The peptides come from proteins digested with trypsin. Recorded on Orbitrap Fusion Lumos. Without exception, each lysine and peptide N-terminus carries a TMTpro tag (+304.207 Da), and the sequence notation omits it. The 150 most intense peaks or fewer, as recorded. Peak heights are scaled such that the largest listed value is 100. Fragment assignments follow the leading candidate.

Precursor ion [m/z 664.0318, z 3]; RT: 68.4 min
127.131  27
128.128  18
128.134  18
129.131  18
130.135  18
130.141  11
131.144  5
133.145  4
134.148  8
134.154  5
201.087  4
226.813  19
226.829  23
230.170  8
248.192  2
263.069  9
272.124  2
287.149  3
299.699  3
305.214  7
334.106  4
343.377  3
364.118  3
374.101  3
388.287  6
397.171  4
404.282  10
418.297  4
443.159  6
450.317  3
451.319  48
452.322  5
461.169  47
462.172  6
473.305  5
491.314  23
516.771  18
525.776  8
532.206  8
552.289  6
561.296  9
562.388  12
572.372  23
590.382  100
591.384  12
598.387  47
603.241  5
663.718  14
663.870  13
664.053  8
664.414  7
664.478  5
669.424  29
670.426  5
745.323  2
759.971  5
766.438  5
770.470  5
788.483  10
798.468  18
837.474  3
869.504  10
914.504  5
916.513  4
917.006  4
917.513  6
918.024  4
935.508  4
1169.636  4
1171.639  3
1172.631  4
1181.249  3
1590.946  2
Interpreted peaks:
ion	m/z
b3	590.382
y1	451.319
y2	598.387
internal PTM[Oxidation]D	461.169
y3	669.424
tag reporter	127.131
b3-18	572.372
b2	491.314
tag reporter	130.135
y4	798.468
tag reporter	128.128
tag reporter	128.134
tag reporter	129.131
b3 isotope	591.384
a3	562.388
tag reporter	130.141
b1	404.282
b5	788.483
y5	869.504
internal M[Oxidation]D	263.069
internal PTM[Oxidation]DA	532.206
tag reporter	134.148
whole tag	305.214
internal PTM[Oxidation]D isotope	462.172
b6-18	917.513
b5-18	770.470
y1 isotope	452.322
b2-18	473.305
tag reporter	134.154
tag reporter	131.144
y3 isotope	670.426
internal PTM[Oxidation]DAA	603.241
tag reporter	133.145
b6	935.508
internal AE	201.087
internal M[Oxidation]DA	334.106
internal TM[Oxidation]D	364.118
y2^2	299.699
internal AAE	272.124
What it could be:
1) VSVPTM[Oxidation]DAAEAFK (99%)
PTMs: oxidation on M6 | Calculated monoisotopic mass: 1989.0738 Da | Precursor error: -0.1 ppm | Share of listed intensity explained: 73% | Backbone bonds with an ion: 10 of 12 | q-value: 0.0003 | Measured neutral mass: 1989.074 Da | Residues the ladder does not order: P4-T5, D7-A8